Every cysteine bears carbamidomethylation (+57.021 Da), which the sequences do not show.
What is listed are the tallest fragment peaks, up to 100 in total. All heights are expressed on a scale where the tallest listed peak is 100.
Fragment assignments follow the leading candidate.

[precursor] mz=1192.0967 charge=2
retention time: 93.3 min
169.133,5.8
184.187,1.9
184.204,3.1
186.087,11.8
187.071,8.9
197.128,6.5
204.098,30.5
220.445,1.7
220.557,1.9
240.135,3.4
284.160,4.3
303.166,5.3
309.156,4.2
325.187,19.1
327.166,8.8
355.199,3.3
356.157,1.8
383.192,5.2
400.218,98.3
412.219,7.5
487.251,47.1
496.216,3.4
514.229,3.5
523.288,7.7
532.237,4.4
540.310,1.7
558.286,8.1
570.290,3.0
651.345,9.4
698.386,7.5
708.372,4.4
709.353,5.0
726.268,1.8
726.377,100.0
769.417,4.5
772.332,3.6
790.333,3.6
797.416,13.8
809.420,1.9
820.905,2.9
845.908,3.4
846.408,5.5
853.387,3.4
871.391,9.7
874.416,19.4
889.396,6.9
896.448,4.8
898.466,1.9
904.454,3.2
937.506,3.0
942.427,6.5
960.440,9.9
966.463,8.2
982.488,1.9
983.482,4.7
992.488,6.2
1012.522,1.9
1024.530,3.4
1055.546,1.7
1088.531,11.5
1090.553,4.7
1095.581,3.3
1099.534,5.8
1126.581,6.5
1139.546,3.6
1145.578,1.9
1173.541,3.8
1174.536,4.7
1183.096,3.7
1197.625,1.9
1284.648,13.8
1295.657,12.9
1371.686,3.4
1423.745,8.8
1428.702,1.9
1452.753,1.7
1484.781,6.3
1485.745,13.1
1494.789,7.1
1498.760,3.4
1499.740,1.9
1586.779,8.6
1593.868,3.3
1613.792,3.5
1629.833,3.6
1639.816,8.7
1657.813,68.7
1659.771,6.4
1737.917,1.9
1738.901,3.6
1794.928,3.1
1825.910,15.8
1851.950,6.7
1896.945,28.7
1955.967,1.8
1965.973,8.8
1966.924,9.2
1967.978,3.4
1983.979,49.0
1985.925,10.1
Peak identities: [(204.098, "y2"), (303.166, "y3"), (400.218, "y4"), (487.251, "y5"), (558.286, "y6"), (726.377, "y8"), (797.416, "y9"), (898.466, "y10"), (1099.534, "y12"), (1295.657, "y14"), (1423.745, "y15"), (1494.789, "y16"), (1593.868, "y17"), (1737.917, "y19"), (1794.928, "y20"), (1851.950, "y21"), (532.237, "b7"), (790.333, "b11"), (889.396, "b12"), (960.440, "b13"), (1088.531, "b14"), (1284.648, "b16"), (1371.686, "b17"), (1485.745, "b18"), (1586.779, "b19"), (1657.813, "b20"), (1825.910, "b22"), (1896.945, "b23"), (1983.979, "b24"), (992.488, "b24^2"), (1090.553, "b26^2"), (186.087, "y2-18"), (187.071, "y2-17"), (383.192, "y4-17"), (708.372, "y8-18"), (709.353, "y8-17"), (356.157, "b5-18"), (514.229, "b7-18"), (772.332, "b11-18"), (871.391, "b12-18"), (942.427, "b13-18"), (1639.816, "b20-18"), (820.905, "b20-17^2"), (904.454, "b22-18^2"), (1965.973, "b24-18"), (1966.924, "b24-17"), (983.482, "b24-18^2"), (1145.578, "b27-18^2"), (1955.967, "a24"), (1183.096, "p-18^2"), (169.133, "int(PV-28)"), (197.128, "int(PV)"), (240.135, "int(APA)"), (284.160, "int(PVS)"), (325.187, "int(PVQ)"), (327.166, "int(PAAS)"), (355.199, "int(ASPV)"), (412.219, "int(SPVQ)"), (523.288, "int(PAASPV)"), (570.290, "int(PVSNTA)")]
Putative peptide: SAASGSAGGGSVAKPVSNTAPAASPVQG [high, 99%]
Mods: none
Molecular formula: C98H163N31O38
Mass error: +0.6 ppm
Share of listed intensity explained: 82%
Bond coverage: 17 of 27
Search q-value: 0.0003
Observed mass: 2382.179 Da
Residues the ladder does not order: S1-A7, G10-S11, P15-V16, P21-A22, Q27-G28

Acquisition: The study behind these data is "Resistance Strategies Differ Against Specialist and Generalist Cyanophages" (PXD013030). The sample: organism: Synechococcus; treatment: cyanophage infection. Peptides were generated by digestion with trypsin. Spectra were acquired by HCD fragmentation; the instrument was Q Exactive.